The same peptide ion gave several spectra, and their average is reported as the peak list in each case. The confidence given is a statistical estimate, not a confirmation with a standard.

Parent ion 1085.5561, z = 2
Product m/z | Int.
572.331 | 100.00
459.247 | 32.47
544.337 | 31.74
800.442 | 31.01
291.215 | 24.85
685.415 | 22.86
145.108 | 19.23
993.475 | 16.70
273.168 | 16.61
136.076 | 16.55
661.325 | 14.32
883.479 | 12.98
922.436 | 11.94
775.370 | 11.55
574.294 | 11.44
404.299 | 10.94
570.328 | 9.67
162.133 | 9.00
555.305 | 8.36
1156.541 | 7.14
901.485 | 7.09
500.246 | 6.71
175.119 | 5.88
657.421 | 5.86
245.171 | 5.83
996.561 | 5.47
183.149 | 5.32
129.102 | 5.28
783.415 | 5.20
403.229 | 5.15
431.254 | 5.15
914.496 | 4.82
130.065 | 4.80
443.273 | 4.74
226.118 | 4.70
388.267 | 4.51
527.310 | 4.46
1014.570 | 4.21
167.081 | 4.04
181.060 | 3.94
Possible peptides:
  [iTRAQ4plex]-QWLIDTLYAFNSGNVER - 0.99
Modified residues: an iTRAQ 4-plex tag on the N-terminus; Calculated monoisotopic mass: 2169.0977 Da; Explained intensity: 81%; Cleavages seen: 14 of 16
Assigned peaks: y1 175.119, y3 403.229, y5 574.294, y6 661.325, y7 775.370, y8 922.436, y9 993.475, y10 1156.541, b1 273.168, b2 459.247, b3 572.331, b4 685.415, b5 800.442, b6 901.485, b7 1014.570, y4-NH3 500.246, b3-NH3 555.305, b5-NH3 783.415, b6-H2O 883.479, b7-H2O 996.561, a1 245.171, a2 431.254, a3 544.337, a4 657.421, imm(Y) 136.076, whole tag 145.108

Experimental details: The sample was obtained from Plasmodium falciparum. Frag. method: HCD.